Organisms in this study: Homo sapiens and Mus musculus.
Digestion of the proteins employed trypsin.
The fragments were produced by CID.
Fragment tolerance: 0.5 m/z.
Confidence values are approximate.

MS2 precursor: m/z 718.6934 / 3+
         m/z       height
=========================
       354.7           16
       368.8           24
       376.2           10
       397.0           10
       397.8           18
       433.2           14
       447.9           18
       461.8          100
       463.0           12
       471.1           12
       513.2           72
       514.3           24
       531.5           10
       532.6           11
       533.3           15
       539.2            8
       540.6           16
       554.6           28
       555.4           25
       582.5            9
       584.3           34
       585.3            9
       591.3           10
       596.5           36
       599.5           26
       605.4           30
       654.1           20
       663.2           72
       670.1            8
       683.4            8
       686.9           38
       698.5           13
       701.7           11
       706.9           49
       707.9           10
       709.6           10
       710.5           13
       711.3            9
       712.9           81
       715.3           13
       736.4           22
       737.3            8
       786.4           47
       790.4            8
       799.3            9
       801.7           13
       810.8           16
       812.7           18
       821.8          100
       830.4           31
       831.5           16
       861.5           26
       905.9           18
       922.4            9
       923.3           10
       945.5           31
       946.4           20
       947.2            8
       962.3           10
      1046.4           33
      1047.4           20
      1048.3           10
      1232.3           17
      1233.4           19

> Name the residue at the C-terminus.
R (arginine).

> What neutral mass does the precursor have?
From (m/z − 1.00728) × 3 we get 2153.058 Da.

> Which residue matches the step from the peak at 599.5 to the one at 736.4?
The step is 136.9; histidine (H) has residue mass 137.1 and matches it.

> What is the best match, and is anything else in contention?
(tmt)-LQAGHGEWTDDMAPALGR
Assignment confidence: secure

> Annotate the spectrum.
mz,ion
513.2,y5
584.3,y6
715.3,y7
830.4,y8
945.5,y9
1046.4,y10
599.5,b4
736.4,b5
368.8,b5^2
922.4,b7
461.8,b7^2
605.4,b9^2
663.2,b10^2
821.8,b13^2
596.5,b9-18^2
712.9,parent-18^3
514.3,y5 isotope
585.3,y6 isotope
737.3,b5 isotope
831.5,y8 isotope
946.4,y9 isotope
1047.4,y10 isotope

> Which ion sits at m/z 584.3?
m/z 584.3 represents y6, namely the last 6 residues (APALGR), charge 1+.